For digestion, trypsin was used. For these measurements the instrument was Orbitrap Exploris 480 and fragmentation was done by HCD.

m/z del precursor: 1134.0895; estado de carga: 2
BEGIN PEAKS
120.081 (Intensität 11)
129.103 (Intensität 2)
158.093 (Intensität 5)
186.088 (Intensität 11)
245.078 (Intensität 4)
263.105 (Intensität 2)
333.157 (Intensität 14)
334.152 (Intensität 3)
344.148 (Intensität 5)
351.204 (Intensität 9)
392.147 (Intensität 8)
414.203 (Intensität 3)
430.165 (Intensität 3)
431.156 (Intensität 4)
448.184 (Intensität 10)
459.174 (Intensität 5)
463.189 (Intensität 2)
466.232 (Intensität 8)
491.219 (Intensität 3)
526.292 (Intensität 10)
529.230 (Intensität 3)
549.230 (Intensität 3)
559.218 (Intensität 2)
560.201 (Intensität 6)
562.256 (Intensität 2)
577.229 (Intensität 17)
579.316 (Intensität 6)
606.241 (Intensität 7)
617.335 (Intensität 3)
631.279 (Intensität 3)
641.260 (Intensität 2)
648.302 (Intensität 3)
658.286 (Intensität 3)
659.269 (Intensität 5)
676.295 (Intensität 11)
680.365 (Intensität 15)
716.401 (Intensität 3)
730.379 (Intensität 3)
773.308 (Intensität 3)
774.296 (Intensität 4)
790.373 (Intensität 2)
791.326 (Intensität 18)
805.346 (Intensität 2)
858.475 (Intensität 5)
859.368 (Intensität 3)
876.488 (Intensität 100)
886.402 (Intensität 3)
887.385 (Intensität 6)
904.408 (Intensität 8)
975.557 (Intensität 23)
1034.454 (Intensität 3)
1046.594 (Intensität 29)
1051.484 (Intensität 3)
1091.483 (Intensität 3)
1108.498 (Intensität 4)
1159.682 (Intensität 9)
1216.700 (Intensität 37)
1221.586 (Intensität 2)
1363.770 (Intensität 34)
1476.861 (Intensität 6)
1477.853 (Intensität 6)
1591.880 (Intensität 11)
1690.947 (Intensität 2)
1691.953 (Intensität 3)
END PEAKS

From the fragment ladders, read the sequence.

The precursor has m/z 1134.0895 and charge 2+, which gives a neutral mass of 2266.164 Da.

y ions: C-terminus first, starting mass water plus a proton (19.018):
y(n) 351.204: +332.186 = a gap, left open
y(n) 466.232: +115.028 = D
y(n) 579.316: +113.084 = L/I
y(n) 680.365: +101.049 = T
y(n) 876.488: +196.123 = possibly P + V (order not shown)
y(n) 975.557: +99.069 = V
y(n) 1046.594: +71.037 = A
y(n) 1159.682: +113.088 = L/I
y(n) 1216.700: +57.018 = G
y(n) 1363.770: +147.070 = F
y(n) 1476.861: +113.091 = L/I
y(n) 1591.880: +115.019 = D
y(n) 1690.947: +99.067 = V
Last y ion to whole peptide (MH+): 576.22 = a gap, left open

Stepping through the b ions from the N-terminus, beginning from a proton (1.007):
b2 186.088: +185.081 = possibly A + N, or G + Q (order not shown)
b3 333.157: +147.069 = F
b4 448.184: +115.027 = D
b5 577.229: +129.045 = E
b6 676.295: +99.066 = V
b7 791.326: +115.031 = D
b8 904.408: +113.082 = L/I
b9 1051.484: +147.076 = F
b10 1108.498: +57.014 = G
b11 1221.586: +113.088 = L/I

That gives <185.081>FDEVDLFGLAV<196.123>TLD<332.186>; these steps do not settle the rest. L is written for L/I.

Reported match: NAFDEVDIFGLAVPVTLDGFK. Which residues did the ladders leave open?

NA weighs 185.080, for the gap of 185.081.
PV weighs 196.121, for the gap of 196.123.
GFK weighs 332.185, for the gap of 332.186.
Its calculated mass is 2266.152 Da, and the precursor gives 2266.164.

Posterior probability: 99%
Annotation: 120.081 -> immonium F | 129.103 -> y1-H2O | 158.093 -> a2 | 186.088 -> b2 | 245.078 -> int(DE) | 263.105 -> int(FD) | 333.157 -> b3 | 344.148 -> int(DEV) | 351.204 -> y3 | 392.147 -> int(FDE) | 431.156 -> b4-NH3 | 448.184 -> b4 | 459.174 -> int(DEVD) | 466.232 -> y4 | 491.219 -> int(FDEV) | 526.292 -> int(PVTLD) | 549.230 -> a5 | 559.218 -> b5-H2O | 560.201 -> b5-NH3 | 577.229 -> b5 | 579.316 -> y5 | 648.302 -> a6 | 658.286 -> b6-H2O | 659.269 -> b6-NH3 | 676.295 -> b6 | 680.365 -> y6 | 773.308 -> b7-H2O | 774.296 -> b7-NH3 | 791.326 -> b7 | 858.475 -> y8-H2O | 876.488 -> y8 | 886.402 -> b8-H2O | 887.385 -> b8-NH3 | 904.408 -> b8 | 975.557 -> y9 | 1034.454 -> b9-NH3 | 1046.594 -> y10 | 1051.484 -> b9 | 1091.483 -> b10-NH3 | 1108.498 -> b10 | 1159.682 -> y11 | 1216.700 -> y12 | 1221.586 -> b11 | 1363.770 -> y13 | 1476.861 -> y14 | 1477.853 -> y14 iso1 | 1591.880 -> y15 | 1690.947 -> y16 | 1691.953 -> y16 iso1